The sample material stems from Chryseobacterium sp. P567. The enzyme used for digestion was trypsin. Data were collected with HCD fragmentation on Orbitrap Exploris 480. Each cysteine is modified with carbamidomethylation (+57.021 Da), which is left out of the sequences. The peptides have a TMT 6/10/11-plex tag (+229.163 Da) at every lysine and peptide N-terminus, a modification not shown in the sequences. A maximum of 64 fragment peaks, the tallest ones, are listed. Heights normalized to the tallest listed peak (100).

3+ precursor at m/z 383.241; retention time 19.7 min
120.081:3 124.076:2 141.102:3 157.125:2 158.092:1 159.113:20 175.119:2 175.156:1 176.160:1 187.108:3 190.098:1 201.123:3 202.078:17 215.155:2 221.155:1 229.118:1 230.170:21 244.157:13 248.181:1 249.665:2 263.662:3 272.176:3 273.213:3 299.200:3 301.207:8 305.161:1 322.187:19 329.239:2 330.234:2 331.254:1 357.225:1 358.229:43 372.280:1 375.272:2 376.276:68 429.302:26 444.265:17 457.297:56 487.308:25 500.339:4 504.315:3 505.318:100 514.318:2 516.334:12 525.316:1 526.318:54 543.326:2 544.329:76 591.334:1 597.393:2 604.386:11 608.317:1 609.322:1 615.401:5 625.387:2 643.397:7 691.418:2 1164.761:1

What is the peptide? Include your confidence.
AGVSVEK (99%)

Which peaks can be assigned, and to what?
| m/z | ion |
|---|---|
| 376.276 | y1 |
| 505.318 | y2 |
| 604.386 | y3 |
| 691.418 | y4 |
| 301.207 | b1 |
| 358.229 | b2 |
| 457.297 | b3 |
| 544.329 | b4 |
| 643.397 | b5 |
| 487.308 | y2-H2O |
| 244.157 | y2-H2O++ |
| 526.318 | b4-H2O |
| 625.387 | b5-H2O |
| 273.213 | a1 |
| 330.234 | a2 |
| 429.302 | a3 |
| 516.334 | a4 |
| 615.401 | a5 |
| 159.113 | int VS-CO |
| 187.108 | int VS |
| 201.123 | int VE-CO |
| 229.118 | int VE |
| 230.170 | cleaved tag |

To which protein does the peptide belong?
Large ribosomal subunit protein bL9 (rplI, A0A1Z3W0V5, Chryseobacterium indologenes), residues 105 to 111.